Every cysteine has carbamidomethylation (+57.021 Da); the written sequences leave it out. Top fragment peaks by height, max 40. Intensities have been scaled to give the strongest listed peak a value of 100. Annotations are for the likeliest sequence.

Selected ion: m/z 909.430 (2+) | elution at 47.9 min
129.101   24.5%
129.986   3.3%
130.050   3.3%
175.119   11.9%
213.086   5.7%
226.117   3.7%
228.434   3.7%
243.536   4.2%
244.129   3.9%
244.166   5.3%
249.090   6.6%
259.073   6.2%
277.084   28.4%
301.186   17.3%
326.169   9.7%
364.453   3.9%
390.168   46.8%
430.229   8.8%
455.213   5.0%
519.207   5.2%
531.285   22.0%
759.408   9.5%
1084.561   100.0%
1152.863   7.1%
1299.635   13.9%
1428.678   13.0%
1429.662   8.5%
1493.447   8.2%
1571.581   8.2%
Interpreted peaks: 175.119 is y1, 213.086 is b2-64, 226.117 is int(QP), 249.090 is a2, 259.073 is b2-18, 277.084 is b2, 326.169 is b3-64, 390.168 is b3, 455.213 is b4-64, 519.207 is b4, 531.285 is y4, 759.408 is y6, 1084.561 is y9, 1299.635 is y11, 1428.678 is y12
Possible peptides:
- M[Oxidation]EIESQPVELDQVER (confidence 99%)
Calculated monoisotopic mass: 1816.8513 Da
Intensity explained: 72%
Bonds covered: 7 of 14
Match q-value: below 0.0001

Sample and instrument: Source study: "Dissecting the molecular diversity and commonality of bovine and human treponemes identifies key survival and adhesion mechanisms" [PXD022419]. Sample conditions: material: cell pellet. The protease here was trypsin. Instrument | Q Exactive.